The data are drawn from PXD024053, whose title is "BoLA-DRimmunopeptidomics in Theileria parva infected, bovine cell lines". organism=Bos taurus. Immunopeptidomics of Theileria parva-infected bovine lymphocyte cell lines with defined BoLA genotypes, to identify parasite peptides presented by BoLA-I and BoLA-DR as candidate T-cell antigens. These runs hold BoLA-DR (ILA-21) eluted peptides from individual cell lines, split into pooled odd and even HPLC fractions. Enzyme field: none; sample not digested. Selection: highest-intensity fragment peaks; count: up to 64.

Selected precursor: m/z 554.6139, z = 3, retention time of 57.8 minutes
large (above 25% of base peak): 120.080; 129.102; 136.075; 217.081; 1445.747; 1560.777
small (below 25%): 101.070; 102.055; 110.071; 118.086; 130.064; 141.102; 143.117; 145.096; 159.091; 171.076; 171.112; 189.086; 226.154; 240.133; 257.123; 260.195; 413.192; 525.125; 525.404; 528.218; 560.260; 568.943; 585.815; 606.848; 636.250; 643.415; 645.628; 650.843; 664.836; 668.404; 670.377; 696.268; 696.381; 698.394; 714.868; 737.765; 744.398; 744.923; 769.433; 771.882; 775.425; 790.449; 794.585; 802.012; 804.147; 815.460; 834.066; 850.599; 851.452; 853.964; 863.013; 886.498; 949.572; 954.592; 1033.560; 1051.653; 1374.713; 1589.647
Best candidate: TDAGFHFAGDGKLGGIV
How sure: 99%
Modified residues: none | Molecular formula: C75H112N20O23 | Theoretical neutral mass: 1660.8209 Da | Cleavages seen: 9 of 16 | Species: Bos taurus | Residues whose order the peaks leave open: G4-F5, G9-D10, G11-I16
Explained peaks:
immonium H	110.07
y1	118.09
immonium F	120.08
int(LG-CO)	143.12
int(LG)	171.11
a2	189.09
b2	217.08
int(AGFH)	413.19
y12 2+	585.82
y7	643.42
y13-NH3 2+	650.84
y15-NH3 2+	714.87
y16-H2O 2+	771.88
y9	815.46
y10	886.50
y11	1033.56
y14	1374.71
y15	1445.75
y16	1560.78